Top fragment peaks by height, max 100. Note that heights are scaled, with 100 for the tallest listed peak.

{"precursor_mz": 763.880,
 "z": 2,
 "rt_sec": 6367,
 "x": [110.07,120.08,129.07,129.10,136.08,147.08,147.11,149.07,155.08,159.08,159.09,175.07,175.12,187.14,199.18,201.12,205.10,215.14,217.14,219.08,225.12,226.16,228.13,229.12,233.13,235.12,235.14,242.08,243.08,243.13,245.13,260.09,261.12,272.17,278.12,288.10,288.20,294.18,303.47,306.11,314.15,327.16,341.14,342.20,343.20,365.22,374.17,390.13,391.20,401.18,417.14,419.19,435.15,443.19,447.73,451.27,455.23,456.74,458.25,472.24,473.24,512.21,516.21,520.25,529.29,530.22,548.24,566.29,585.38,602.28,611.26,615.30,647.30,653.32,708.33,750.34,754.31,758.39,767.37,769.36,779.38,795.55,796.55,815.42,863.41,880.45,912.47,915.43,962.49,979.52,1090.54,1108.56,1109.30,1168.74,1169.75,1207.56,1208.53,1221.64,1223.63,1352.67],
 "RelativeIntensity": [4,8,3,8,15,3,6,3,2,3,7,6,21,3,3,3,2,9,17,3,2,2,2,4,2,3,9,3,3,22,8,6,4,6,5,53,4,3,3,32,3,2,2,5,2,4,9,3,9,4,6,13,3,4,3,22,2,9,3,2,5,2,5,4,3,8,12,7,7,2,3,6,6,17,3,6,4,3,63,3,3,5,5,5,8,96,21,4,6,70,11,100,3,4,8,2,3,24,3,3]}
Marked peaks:
m/z 175.12: y(1)+
m/z 288.20: y(2)+
m/z 451.27: y(3)+
m/z 566.29: y(4)+
m/z 653.32: y(5)+
m/z 767.37: y(6)+
m/z 880.45: y(7)+
m/z 979.52: y(8)+
m/z 1108.56: y(9)+
m/z 1221.64: y(10)+
m/z 1352.67: y(11)+
m/z 175.07: b(2)+
m/z 306.11: b(3)+
m/z 419.19: b(4)+
m/z 548.24: b(5)+
m/z 647.30: b(6)+
m/z 750.34: y(6)-NH3+
m/z 863.41: y(7)-NH3+
m/z 962.49: y(8)-NH3+
m/z 1090.54: y(9)-H2O+
m/z 288.10: b(3)-H2O+
m/z 401.18: b(4)-H2O+
m/z 530.22: b(5)-H2O+
m/z 147.08: a(2)+
m/z 278.12: a(3)+
m/z 391.20: a(4)+
m/z 201.12: int EV-CO
m/z 215.14: int IE-CO
m/z 217.14: int MI-CO
m/z 219.08: int SM
m/z 225.12: int IE-H2O
m/z 228.13: int LN
m/z 229.12: int EV
m/z 243.13: int IE
m/z 245.13: int MI
m/z 342.20: int IEV
m/z 473.24: int MIEV
m/z 136.08: imm Y
Best match: SSMIEVLNSDYIR (almost certain)
Formula: C65H107N17O23S
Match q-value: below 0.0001
Protein match: ABC transmembrane type-1 domain-containing protein (BATR1942_03355, A0ABN3Z777)
Residues: 193-205
Species: Bacillus atrophaeus
Likely interfering peptide: DGSITGC[Carbamidomethyl]YFGASGTPGTQAWPR/3 at m/z 762.68, with b(3)+ 260.09, y(2)+ 272.17, y(3)+ 458.25, y(4)+ 529.29, y(7)+ 815.42, y(8)+ 912.47

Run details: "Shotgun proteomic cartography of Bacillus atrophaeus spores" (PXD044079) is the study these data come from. Source organism: Bacillus atrophaeus ATCC 9372. Experimental condition: strain: ATCC 9372; material: spores; extract: SDS-PAGE single band, trypsin digest. Enzyme used for proteolysis: trypsin. Spectrometer: Q Exactive HF.